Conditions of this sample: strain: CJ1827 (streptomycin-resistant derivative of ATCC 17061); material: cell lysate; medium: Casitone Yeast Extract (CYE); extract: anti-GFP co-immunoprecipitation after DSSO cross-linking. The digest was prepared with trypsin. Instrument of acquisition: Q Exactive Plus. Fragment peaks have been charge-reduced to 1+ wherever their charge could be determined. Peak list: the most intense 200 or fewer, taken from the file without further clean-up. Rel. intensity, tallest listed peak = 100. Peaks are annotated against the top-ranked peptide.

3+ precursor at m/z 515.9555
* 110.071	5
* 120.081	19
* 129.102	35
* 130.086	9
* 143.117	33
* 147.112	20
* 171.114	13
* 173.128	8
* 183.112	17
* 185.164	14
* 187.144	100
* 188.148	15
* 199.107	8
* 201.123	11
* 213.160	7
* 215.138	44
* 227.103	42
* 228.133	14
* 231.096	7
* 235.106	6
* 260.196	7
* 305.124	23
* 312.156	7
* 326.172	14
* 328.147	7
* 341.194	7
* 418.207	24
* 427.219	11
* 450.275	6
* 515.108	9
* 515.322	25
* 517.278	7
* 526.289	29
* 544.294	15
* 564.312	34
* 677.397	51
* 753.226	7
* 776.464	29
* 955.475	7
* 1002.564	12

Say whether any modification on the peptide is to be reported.
The answer is yes: oxidation to kynurenine on W11.

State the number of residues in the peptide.
Length: 13 residues.

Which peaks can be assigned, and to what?
  147.112 y1
  260.196 y2
  450.275 y3
  564.312 y4
  677.397 y5
  776.464 y6
  1002.564 y8
  215.138 b2
  544.294 b5
  129.102 y1-H2O
  130.086 y1-NH3
  526.289 b5-H2O
  187.144 a2
  173.128 internal VT-CO
  183.112 internal VT-H2O
  185.164 internal LV-CO
  199.107 internal EP-CO
  201.123 internal VT
  213.160 internal LV
  227.103 internal EP
  228.133 internal IN
  231.096 internal TE
  305.124 internal NW(kyn)
  326.172 internal PEV
  328.147 internal TEP
  418.207 internal INW(kyn)
  427.219 internal VTEP
  517.278 internal VINW(kyn)
  188.148 a2 iso1

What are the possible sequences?
1) TLVTEPEVINW(kyn)IK - fairly high, 90%

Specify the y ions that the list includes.
y1, y2, y3, y4, y5, y6 and y8.